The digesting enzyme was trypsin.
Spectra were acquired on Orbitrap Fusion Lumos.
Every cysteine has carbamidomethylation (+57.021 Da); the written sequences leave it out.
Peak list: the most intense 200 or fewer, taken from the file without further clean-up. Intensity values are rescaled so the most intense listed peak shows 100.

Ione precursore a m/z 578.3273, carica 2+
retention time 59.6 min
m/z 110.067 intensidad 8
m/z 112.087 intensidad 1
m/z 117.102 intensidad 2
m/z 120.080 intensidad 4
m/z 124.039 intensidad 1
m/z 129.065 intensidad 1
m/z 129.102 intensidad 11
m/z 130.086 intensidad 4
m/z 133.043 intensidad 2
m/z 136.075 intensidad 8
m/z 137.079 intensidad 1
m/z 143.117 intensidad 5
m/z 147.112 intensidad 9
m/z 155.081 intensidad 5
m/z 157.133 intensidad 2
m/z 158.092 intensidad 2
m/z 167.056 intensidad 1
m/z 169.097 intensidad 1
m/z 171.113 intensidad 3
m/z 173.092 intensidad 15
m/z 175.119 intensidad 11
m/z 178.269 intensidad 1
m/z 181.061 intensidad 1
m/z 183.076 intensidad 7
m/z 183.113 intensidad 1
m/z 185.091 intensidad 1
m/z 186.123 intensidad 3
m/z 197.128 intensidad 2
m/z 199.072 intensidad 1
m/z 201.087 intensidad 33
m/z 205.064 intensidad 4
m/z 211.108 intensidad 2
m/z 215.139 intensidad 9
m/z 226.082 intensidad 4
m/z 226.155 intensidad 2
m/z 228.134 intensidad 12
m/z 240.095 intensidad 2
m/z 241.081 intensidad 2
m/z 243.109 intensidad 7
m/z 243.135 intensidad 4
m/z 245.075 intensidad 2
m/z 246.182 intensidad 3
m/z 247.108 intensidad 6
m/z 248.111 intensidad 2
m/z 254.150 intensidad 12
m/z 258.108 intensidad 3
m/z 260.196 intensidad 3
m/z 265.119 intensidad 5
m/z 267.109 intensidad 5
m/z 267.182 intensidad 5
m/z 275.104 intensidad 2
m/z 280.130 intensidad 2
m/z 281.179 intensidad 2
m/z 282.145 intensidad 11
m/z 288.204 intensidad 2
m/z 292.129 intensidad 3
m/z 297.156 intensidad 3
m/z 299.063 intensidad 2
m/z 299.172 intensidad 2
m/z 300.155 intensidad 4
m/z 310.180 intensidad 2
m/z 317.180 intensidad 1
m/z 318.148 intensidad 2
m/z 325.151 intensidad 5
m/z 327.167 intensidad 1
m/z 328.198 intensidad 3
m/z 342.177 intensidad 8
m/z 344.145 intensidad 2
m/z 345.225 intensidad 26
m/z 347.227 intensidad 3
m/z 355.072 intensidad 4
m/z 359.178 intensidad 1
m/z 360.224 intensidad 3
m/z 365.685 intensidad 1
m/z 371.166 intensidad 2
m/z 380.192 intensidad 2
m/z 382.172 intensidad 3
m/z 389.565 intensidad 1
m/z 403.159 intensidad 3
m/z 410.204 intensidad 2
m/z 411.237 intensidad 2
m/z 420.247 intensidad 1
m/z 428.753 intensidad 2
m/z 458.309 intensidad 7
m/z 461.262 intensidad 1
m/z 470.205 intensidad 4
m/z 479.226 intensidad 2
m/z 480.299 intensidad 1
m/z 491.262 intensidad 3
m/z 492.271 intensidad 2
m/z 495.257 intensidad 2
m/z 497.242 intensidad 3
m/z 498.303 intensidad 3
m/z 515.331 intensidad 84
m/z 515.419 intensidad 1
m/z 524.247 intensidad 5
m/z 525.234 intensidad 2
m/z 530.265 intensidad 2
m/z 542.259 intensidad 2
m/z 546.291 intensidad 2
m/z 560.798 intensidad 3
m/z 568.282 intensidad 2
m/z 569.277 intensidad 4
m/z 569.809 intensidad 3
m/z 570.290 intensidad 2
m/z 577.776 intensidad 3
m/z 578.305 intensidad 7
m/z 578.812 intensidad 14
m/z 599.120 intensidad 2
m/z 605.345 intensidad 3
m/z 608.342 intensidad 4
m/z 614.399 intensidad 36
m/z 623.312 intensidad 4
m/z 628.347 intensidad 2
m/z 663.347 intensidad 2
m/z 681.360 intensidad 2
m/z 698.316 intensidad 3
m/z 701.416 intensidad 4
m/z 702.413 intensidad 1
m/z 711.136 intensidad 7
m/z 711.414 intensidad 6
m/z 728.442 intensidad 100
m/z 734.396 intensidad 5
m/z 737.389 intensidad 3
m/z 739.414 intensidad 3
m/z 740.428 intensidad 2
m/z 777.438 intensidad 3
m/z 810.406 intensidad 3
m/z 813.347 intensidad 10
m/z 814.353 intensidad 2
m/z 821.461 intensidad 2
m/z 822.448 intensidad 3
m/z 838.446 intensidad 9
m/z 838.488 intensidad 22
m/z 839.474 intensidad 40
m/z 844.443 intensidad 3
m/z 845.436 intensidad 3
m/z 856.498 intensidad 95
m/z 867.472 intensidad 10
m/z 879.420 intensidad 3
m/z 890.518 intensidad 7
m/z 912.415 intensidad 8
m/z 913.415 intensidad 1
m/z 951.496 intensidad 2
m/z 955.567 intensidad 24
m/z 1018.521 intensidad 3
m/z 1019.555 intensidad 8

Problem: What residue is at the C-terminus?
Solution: The residue is arginine (R).

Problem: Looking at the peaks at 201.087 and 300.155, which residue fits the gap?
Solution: A difference of 99.068 is observed; it matches valine (V), residue mass 99.068.

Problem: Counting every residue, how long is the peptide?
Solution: It contains 11 residues.

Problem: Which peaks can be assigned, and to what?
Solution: 728.442 is y7, 856.498 is y8, 515.331 is y5, 839.474 is y8-NH3, 614.399 is y6, 201.087 is b2, 345.225 is y3, 955.567 is y9, 173.092 is a2, 228.134 is VQ internal, 175.119 is y1, 282.145 is b3-H2O, 342.177 is VQN internal, 243.109 is QN internal, 183.076 is b2-H2O, 458.309 is y4, 711.414 is y7-NH3, 524.247 is b5-H2O, 143.117 is AV-CO internal, 300.155 is b3, 623.312 is b6-H2O, 498.303 is y5-NH3, 171.113 is AV internal, 328.198 is y3-NH3, 569.809 is precursor-NH3++, 158.092 is y1-NH3, 410.204 is b4-H2O, 525.234 is b5-NH3, 299.172 is AVQ internal, 428.753 is y8++, 288.204 is y2, 542.259 is b5, 112.087 is imm R-NH3

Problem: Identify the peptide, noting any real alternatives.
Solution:
  EAVQNVGIGIR [firm]
Probably mixed in: HELSTLESLK, 2+, precursor 578.81. Ions: 147.112 is y1, 260.196 is y2, 267.109 is b2, 347.227 is y3, 380.192 is b3, 681.360 is b6, 777.438 is y7, 890.518 is y8, 1019.555 is y9